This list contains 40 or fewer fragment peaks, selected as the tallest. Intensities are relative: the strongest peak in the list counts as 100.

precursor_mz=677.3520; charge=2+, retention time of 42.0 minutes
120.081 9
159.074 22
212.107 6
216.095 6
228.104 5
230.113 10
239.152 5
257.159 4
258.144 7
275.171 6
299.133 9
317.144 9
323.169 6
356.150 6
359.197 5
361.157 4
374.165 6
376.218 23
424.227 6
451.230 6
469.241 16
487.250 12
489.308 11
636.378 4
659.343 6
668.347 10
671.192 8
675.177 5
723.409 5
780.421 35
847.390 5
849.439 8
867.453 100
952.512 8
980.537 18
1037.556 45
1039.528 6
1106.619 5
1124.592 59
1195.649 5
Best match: TGASGLSGSFLTQK [firm, 99%]
Calculated mass: 1352.6936 Da
Share of listed intensity explained: 81%
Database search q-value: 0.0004
Neutral mass: 1352.689 Da
What each peak is: 867.453 (y8), 1124.592 (y11), 1037.556 (y10), 780.421 (y7), 376.218 (y3), 159.074 (b2), 980.537 (y9), 469.241 (b6-H2O), 487.250 (b6), 489.308 (y4), 230.113 (b3), 668.347 (prec-H2O++), 317.144 (b4), 120.081 (Imm-F), 299.133 (b4-H2O), 849.439 (y8-H2O), 258.144 (y2-NH3), 275.171 (y2), 374.165 (b5), 723.409 (y6), 847.390 (b10-H2O), 257.159 (y2-H2O)

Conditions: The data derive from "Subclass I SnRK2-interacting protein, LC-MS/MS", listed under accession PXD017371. Derived from Arabidopsis thaliana. Experimental condition: material: seedlings, GFP immunoprecipitate; extract: anti-GFP co-immunoprecipitation. Protease for the digest: trypsin. Instrument for these spectra: TripleTOF 5600.